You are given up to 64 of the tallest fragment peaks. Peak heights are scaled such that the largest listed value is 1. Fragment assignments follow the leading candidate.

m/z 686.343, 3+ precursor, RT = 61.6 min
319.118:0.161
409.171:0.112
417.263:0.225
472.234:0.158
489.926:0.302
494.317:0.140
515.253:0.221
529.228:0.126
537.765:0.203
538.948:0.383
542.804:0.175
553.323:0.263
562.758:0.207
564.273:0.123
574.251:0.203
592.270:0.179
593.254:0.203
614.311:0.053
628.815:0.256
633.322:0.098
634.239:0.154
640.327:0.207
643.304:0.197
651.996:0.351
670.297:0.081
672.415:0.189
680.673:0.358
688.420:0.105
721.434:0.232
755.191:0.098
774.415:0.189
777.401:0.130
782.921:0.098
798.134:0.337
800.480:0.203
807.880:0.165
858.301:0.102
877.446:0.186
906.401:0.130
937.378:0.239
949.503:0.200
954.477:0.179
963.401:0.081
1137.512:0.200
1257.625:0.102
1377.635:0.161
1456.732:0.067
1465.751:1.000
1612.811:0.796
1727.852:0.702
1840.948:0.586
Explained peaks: 553.323 = y4, 564.273 = y9^2, 1465.751 = y12, 1612.811 = y13, 1727.852 = y14, 1840.948 = y15, 592.270 = b5, 574.251 = b5-H2O, 680.673 = p-NH3^3
Proposed peptide: SELDFPLKADMEQHIQR
Confidence: probable, 90%
Mods: none
Elemental formula: C89H141N25O29S
Calculated monoisotopic mass: 2056.0048 Da
Matched intensity: 36%
Neutral mass: 2056.007 Da
Order not fixed by the main ion series: S1-E2, P6-K8, A9-Q13, H14-R17

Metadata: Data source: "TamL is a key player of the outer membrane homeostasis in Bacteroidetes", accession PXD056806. The sample under study is from Flavobacterium johnsoniae. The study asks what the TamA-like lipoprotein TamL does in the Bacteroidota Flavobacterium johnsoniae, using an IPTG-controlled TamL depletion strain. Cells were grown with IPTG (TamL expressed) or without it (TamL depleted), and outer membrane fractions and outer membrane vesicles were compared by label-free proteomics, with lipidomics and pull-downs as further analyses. Sample details: medium: CYE medium. The sample was digested using trypsin. These spectra were measured on timsTOF Pro.